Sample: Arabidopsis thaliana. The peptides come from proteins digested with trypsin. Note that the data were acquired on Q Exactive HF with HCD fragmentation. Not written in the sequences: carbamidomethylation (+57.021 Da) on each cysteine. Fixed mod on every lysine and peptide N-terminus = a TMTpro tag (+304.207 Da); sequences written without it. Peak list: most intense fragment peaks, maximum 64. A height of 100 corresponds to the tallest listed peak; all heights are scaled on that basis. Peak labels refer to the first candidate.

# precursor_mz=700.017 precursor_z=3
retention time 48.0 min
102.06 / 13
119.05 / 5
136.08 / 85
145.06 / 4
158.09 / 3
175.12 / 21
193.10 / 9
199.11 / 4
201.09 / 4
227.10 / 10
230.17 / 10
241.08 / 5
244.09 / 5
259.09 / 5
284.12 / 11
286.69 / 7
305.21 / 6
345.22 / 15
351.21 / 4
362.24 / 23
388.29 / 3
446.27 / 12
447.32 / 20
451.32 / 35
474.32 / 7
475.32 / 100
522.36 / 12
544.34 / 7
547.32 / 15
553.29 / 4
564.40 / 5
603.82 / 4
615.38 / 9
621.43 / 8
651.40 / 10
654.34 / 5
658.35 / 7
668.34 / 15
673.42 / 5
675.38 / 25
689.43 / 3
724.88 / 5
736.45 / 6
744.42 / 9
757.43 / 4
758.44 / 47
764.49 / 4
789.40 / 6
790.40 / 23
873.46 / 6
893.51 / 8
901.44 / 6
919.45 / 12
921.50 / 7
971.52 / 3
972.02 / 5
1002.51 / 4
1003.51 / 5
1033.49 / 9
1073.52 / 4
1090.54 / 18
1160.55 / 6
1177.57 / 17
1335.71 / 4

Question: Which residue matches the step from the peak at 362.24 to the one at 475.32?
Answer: The spacing of 113.08 matches leucine or isoleucine (L/I), whose residue mass is 113.08.

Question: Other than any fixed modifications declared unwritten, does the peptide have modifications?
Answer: No modification to report.

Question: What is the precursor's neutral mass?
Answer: 2097.029 Da, calculated as (m/z − 1.00728) × 3.

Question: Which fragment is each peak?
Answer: [(175.12, "y1 +R"), (345.22, "y3 +GI"), (446.27, "y4 +T"), (547.32, "y5 +T"), (675.38, "y6 +Q"), (790.40, "y7 +D"), (919.45, "y8 +E"), (1033.49, "y9 +N"), (362.24, "b1 +G"), (475.32, "b2 +L"), (758.44, "b5 +PEG"), (921.50, "b6 +Y"), (158.09, "y1-NH3"), (658.35, "y6-NH3"), (901.44, "y8-H2O"), (447.32, "a2"), (893.51, "a6"), (145.06, "int. SG"), (199.11, "int. PE-CO"), (227.10, "int. PE"), (244.09, "int. NE"), (284.12, "int. PEG"), (102.06, "imm(E)"), (136.08, "imm(Y)"), (305.21, "intact tag")]

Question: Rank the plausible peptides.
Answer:
1) GLPEGYSGNEDQTTGIR (prob. 99%)

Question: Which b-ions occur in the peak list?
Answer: b1, b2, b5 and b6.

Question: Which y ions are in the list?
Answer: y1, y3, y4, y5, y6, y7, y8 and y9.

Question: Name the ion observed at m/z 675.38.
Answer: What appears at m/z 675.38 is y6, namely the last 6 residues (QTTGIR), charge 1+.

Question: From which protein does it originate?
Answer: PEBP (Phosphatidylethanolamine-binding protein) family protein (At5g01300, Q9M042), residues 83 to 99 (not unique: other genes encoding it, 1).